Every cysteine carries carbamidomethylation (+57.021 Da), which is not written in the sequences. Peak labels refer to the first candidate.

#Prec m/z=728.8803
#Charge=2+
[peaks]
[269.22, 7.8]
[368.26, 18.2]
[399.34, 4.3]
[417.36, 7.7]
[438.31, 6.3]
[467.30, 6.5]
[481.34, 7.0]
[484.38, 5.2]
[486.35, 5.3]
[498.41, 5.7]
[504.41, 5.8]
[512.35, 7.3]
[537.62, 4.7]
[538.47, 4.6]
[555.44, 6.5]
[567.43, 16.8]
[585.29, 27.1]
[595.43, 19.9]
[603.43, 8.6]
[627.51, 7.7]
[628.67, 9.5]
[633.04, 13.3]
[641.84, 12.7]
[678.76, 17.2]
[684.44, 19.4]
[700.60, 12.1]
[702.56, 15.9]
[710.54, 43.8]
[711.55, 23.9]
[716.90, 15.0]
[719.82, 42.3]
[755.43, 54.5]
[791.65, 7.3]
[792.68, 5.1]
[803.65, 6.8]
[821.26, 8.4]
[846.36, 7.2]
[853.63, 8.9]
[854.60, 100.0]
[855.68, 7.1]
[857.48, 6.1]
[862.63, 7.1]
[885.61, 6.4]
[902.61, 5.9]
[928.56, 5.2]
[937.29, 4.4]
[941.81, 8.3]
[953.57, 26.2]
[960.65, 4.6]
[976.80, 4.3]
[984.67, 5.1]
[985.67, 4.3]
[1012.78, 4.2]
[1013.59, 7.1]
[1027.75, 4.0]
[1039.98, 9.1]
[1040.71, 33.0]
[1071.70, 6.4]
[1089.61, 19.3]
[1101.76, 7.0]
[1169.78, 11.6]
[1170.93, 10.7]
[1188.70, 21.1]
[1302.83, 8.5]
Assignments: 269.22 -> y2, 368.26 -> y3, 399.34 -> b4-H2O, 417.36 -> b4, 481.34 -> y4, 486.35 -> b5-H2O, 504.41 -> b5, 585.29 -> b6-H2O or y10++, 595.43 -> y5, 603.43 -> b6, 633.04 -> y11-H2O++, 641.84 -> y11++, 684.44 -> b7-H2O, 702.56 -> b7, 719.82 -> p-H2O++, 755.43 -> y6, 854.60 -> y7, 855.68 -> y7 iso1, 862.63 -> b8, 953.57 -> y8, 1040.71 -> y9, 1071.70 -> b10-H2O, 1089.61 -> b10, 1169.78 -> y10, 1170.93 -> y10 iso1, 1188.70 -> b11, 1302.83 -> b12
ID: SSIESVVCNIVNK(+8)
Probability correct: 0.99
Chemical formula: C54[13C]6H105N15[15N]2O22S; Calculated monoisotopic mass: 1455.7483 Da; Mass error: -1.5 ppm; Precursor neutral mass: 1455.746 Da

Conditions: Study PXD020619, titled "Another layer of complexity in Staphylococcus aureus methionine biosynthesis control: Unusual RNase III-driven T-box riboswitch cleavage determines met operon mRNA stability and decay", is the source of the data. The sample is from Staphylococcus aureus subsp. aureus str. Newman. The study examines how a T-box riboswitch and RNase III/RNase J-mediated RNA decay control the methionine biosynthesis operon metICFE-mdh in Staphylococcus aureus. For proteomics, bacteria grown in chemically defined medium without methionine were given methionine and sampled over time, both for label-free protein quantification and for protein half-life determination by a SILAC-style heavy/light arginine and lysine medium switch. Proteins were cut into peptides with trypsin. Fragments were measured at unit resolution, so match them within 0.5 m/z.